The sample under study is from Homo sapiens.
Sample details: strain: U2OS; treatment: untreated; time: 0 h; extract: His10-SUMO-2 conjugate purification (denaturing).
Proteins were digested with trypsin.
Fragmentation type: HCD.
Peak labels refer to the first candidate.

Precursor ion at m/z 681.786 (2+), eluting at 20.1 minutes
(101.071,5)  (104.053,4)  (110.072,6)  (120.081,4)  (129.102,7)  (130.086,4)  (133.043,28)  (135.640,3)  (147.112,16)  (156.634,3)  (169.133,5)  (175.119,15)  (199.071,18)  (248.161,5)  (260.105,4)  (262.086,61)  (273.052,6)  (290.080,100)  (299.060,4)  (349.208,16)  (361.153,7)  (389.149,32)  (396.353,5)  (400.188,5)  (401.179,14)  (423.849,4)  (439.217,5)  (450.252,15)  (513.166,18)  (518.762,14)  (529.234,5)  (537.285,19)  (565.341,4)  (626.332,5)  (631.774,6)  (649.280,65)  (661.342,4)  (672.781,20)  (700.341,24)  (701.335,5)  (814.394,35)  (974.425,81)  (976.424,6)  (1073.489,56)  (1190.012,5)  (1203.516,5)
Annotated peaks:
| m/z | ion |
|---|---|
| 147.112 | y1 +K |
| 248.161 | y2 +T |
| 349.208 | y3 +T |
| 450.252 | y4 +T |
| 537.285 | y5 +S |
| 814.394 | y7 +NY |
| 974.425 | y8 +C(+57.02) |
| 1073.489 | y9 +V |
| 290.080 | b2 +C(+57.02)E |
| 389.149 | b3 +V |
| 129.102 | y1-H2O |
| 130.086 | y1-NH3 |
| 133.043 | a1 |
| 262.086 | a2 |
| 361.153 | a3 |
| 672.781 | precursor-H2O²⁺ |
| 260.105 | int VC(+57.02) |
Best candidate: C(+57.02)EVC(+57.02)NYSTTTK 99%
Formula: C54H87N15O22S2
Share of listed intensity explained: 65%
Backbone bonds with an ion: 8 of 10